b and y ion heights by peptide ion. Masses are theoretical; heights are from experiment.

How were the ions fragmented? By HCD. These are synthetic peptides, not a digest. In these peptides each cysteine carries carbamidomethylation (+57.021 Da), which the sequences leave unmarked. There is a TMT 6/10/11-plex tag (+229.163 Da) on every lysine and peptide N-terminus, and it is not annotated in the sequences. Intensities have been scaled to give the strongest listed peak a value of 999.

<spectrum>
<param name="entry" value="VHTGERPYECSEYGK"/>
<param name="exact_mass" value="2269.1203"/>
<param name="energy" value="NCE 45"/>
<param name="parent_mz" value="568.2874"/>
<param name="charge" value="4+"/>
<mzs>233.652 284.176 312.687 329.239 376.276 377.208 433.297 433.561 455.259 466.298 503.785 567.345 585.317 596.361 624.367 649.838 725.403 729.854 753.409 759.366 773.370 812.435 823.888 837.891 909.510 1361.625</mzs>
<intensities>80 30 10 310 230 10 999 30 80 150 20 20 80 390 20 180 70 30 50 100 20 20 60 10 10 10</intensities>
<ann>"b2^2+" "b3^2+" "b4^2+" "b1" "y1" "b5^2+" "y2" "b9^3+" "b6^2+" "b2" "b7^2+" "b3" "b8^2+" "y3" "b4" "b9^2+" "y4" "b10^2+" "b5" "y10^2+" "b11^2+" "y5" "y11^2+" "b12^2+" "b6" "y9"</ann>
</spectrum>

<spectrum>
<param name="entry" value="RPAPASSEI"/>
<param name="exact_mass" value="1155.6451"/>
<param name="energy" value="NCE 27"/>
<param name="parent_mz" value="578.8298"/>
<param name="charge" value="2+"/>
<mzs>132.102 361.729 386.271 405.245 435.209 448.761 513.282 554.361 603.298 722.451 771.388 809.483 896.515 1025.558</mzs>
<intensities>40 40 90 90 30 130 999 50 70 50 70 40 60 60</intensities>
<ann>"y1" "b5^2+" "b1" "b6^2+" "y4" "b7^2+" "b8^2+" "b3" "y6" "b5" "y8" "b6" "b7" "b8"</ann>
</spectrum>

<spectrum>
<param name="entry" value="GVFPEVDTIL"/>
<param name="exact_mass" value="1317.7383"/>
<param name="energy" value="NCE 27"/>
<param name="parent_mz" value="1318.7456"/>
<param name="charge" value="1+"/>
<mzs>287.192 386.260 533.328 630.381 759.424 786.424 858.492 933.493 973.519 1074.567 1187.651</mzs>
<intensities>40 320 999 30 380 210 430 110 839 400 719</intensities>
<ann>"b1" "b2" "b3" "b4" "b5" "y7" "b6" "y8" "b7" "b8" "b9"</ann>
</spectrum>

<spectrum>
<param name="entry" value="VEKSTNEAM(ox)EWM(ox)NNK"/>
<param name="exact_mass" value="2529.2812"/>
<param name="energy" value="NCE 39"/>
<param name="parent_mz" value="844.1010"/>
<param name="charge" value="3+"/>
<mzs>329.239 376.276 408.273 451.789 458.281 490.319 502.313 559.335 604.362 623.856 659.374 732.892 797.413 815.539 890.453 902.571 937.476 1117.662 1246.704 1317.741</mzs>
<intensities>260 460 90 80 230 330 120 410 490 999 799 120 130 70 40 30 50 50 90 40</intensities>
<ann>"b1" "y1" "b3^2+" "b4^2+" "b2" "y2" "b5^2+" "b6^2+" "y3" "b7^2+" "b8^2+" "b9^2+" "b10^2+" "b3" "b11^2+" "b4" "y5" "b6" "b7" "b8"</ann>
</spectrum>

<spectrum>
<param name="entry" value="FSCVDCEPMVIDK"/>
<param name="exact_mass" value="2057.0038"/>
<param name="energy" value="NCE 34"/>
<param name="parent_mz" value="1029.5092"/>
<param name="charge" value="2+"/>
<mzs>376.276 377.239 464.271 491.303 604.387 624.301 703.455 723.370 834.496 838.397 931.548 998.427 1060.591 1127.470 1220.622 1224.523 1335.649 1355.563 1434.717 1454.632 1567.716 1681.780 1682.743</mzs>
<intensities>999 220 130 270 240 190 100 130 30 470 420 100 40 310 110 30 60 60 20 50 20 20 50</intensities>
<ann>"y1" "b1" "b2" "y2" "y3" "b3" "y4" "b4" "y5" "b5" "y6" "b6" "y7" "b7" "y8" "b8" "y9" "b9" "y10" "b10" "b11" "y12" "b12"</ann>
</spectrum>

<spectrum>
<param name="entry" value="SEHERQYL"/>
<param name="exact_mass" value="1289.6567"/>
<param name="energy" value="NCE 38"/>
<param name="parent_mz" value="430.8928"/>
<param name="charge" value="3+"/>
<mzs>132.102 292.156 317.202 356.677 434.727 446.245 498.757 579.325 583.304 708.367 712.346</mzs>
<intensities>230 250 280 150 879 999 360 190 190 230 120</intensities>
<ann>"y1" "b3^2+" "b1" "b4^2+" "b5^2+" "b2" "b6^2+" "y4" "b3" "y5" "b4"</ann>
</spectrum>

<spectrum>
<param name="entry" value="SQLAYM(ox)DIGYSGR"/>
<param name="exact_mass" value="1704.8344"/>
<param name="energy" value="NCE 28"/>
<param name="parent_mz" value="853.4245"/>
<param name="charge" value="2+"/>
<mzs>175.119 232.140 317.202 319.172 445.261 482.236 539.257 558.345 629.382 652.341 767.368 792.445 914.404 939.481 1054.508 1077.467 1148.504 1167.592 1261.588</mzs>
<intensities>150 40 180 70 310 30 120 270 330 999 60 170 30 30 230 30 40 40 30</intensities>
<ann>"y1" "y2" "b1" "y3" "b2" "y4" "y5" "b3" "b4" "y6" "y7" "b5" "y8" "b6" "b7" "y9" "y10" "b8" "y11"</ann>
</spectrum>